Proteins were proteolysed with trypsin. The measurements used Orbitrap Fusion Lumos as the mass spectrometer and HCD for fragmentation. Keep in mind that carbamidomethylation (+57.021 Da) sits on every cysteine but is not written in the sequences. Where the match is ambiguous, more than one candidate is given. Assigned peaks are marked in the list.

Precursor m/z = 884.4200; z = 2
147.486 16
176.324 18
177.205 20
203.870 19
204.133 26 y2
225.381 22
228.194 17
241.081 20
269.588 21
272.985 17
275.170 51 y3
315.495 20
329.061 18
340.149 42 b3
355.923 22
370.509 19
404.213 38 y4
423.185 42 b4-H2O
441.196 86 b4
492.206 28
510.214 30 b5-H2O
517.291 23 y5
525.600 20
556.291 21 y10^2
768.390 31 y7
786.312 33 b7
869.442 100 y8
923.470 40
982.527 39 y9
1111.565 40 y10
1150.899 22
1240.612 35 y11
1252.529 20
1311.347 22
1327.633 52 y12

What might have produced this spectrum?
[-17.0265]-QDLTSEEITNHIEAGK (almost certain, 99%)

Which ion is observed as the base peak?
Peak at m/z 869.442, assigned y8: the last 8 residues (TNHIEAGK), charge 1+.

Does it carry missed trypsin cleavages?
Zero.